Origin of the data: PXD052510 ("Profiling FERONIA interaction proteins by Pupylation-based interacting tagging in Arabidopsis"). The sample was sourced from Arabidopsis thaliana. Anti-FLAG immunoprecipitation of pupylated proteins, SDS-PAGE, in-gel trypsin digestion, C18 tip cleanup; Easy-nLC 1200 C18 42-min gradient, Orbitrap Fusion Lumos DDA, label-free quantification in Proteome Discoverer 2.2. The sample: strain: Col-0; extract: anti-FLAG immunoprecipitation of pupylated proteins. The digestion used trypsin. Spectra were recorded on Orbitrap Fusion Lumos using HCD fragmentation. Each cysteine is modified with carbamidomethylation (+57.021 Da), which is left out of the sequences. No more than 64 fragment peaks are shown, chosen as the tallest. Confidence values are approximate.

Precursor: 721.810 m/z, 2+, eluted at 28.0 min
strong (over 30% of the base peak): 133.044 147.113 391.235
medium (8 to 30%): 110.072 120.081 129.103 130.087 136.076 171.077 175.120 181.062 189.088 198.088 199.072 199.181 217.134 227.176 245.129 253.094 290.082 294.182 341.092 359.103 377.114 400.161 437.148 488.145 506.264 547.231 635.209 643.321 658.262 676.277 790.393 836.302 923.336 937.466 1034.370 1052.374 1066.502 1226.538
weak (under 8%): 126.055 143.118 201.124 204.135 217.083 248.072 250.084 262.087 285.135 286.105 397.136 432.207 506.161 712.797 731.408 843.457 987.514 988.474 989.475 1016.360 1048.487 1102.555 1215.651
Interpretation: ESCEFFHDPFK
Estimated confidence: almost certain
Matched intensity: 74%
Cleavages seen: 9 of 10
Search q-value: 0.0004
Precursor neutral mass: 1441.605 Da
Marked peaks: [(147.113, "y1+"), (294.182, "y2+"), (391.235, "y3+"), (506.264, "y4+"), (643.321, "y5+"), (790.393, "y6+"), (937.466, "y7+"), (1066.502, "y8+"), (1226.538, "y9+"), (217.083, "b2+"), (377.114, "b3+"), (506.161, "b4+"), (1052.374, "b8+"), (129.103, "y1-H2O+"), (130.087, "y1-NH3+"), (1048.487, "y8-H2O+"), (199.072, "b2-H2O+"), (359.103, "b3-H2O+"), (488.145, "b4-H2O+"), (635.209, "b5-H2O+"), (1034.370, "b8-H2O+"), (189.088, "a2+"), (712.797, "precursor-H2O++"), (217.134, "int PF-CO"), (245.129, "int PF"), (248.072, "int SC"), (253.094, "int HD"), (262.087, "int CE-CO"), (285.135, "int FH"), (290.082, "int CE"), (400.161, "int FHD"), (432.207, "int FFH"), (437.148, "int CEF"), (547.231, "int FFHD"), (110.072, "imm(H)"), (120.081, "imm(F)"), (133.044, "imm(C(cam))")]